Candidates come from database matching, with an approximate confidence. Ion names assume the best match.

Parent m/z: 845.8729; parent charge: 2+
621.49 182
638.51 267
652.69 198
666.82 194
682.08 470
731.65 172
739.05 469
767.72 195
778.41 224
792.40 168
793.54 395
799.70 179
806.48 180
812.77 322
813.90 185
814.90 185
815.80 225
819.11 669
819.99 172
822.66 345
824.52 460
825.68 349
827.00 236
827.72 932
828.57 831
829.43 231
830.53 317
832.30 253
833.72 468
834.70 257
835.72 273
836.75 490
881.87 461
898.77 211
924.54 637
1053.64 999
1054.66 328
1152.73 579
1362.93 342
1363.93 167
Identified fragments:
| m/z | ion |
|---|---|
| 621.49 | y(5) or b(6)-17 |
| 638.51 | b(6) |
| 682.08 | y(12)^2 |
| 739.05 | y(13)^2 |
| 767.72 | b(7) |
| 793.54 | y(7) |
| 836.75 | precursor-18^2 |
| 898.77 | b(8) |
| 924.54 | y(8) |
| 1053.64 | y(9) |
| 1054.66 | y(9) M+1 |
| 1152.73 | y(10) |
| 1362.93 | y(12) |
| 1363.93 | y(12) M+1 |
Sequences that fit:
1. VDNPIVEMDGDEMAR (prob. 0.99)
Monoisotopic mass: 1689.7338 Da | Error: -1.5 ppm | Backbone bonds with an ion: 6 of 14 | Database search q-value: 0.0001 | Observed mass: 1689.731 Da | Residues the ladder does not order: V1-D2, P4-I5, D9-R15

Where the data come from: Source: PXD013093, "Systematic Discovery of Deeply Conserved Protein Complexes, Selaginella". The sample was obtained from Selaginella moellendorffii. Proteins were subjected to digestion with trypsin. The mass spectrometer used for acquisition was Orbitrap Fusion Lumos. Fragment m/z values are accurate only to about 0.5.